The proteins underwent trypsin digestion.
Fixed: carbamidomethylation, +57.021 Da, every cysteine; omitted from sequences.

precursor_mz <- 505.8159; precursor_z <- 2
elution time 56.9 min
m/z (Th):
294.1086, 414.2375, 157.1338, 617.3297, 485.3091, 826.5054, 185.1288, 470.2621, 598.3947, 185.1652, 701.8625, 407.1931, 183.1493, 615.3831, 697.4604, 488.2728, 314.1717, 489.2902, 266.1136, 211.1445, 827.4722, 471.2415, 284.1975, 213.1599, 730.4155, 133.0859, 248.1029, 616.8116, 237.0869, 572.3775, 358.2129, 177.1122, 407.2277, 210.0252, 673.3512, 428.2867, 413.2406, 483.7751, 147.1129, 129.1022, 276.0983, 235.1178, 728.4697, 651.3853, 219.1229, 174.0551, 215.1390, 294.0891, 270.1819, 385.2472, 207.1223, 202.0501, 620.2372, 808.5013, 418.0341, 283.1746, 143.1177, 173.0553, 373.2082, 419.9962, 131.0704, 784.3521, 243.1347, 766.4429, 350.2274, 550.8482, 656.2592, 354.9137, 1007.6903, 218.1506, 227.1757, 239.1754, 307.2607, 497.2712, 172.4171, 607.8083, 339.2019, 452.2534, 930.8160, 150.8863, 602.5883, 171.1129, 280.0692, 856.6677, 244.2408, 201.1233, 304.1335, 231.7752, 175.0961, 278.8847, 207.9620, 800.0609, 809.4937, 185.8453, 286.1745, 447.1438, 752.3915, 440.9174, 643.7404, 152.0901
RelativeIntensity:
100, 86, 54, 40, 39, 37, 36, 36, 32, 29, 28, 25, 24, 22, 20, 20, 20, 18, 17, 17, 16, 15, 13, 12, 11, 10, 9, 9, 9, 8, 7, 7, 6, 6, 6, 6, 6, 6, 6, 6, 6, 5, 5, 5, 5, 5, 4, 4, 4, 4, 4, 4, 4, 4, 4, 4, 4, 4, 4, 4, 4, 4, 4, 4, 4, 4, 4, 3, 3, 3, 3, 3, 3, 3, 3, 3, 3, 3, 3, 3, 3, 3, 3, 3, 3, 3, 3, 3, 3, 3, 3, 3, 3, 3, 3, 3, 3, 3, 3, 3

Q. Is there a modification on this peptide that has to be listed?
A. The answer is no.

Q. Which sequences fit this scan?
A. ALEVIGPIAK [0.99]

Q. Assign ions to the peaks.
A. 147.1129 y1 | 218.1506 y2 | 428.2867 y4 | 485.3091 y5 | 598.3947 y6 | 697.4604 y7 | 826.5054 y8 | 185.1288 b2 | 314.1717 b3 | 413.2406 b4 | 129.1022 y1-H2O | 201.1233 y2-NH3 | 808.5013 y8-H2O | 157.1338 a2 | 286.1745 a3 | 385.2472 a4 | 270.1819 VIG internal | 339.2019 GPIA internal
Looks chimeric with: LAPLFPPEK, charge 2, m/z 506.30; its peaks: 373.2082 y3 | 470.2621 y4 | 617.3297 y5 | 730.4155 y6 | 827.4722 y7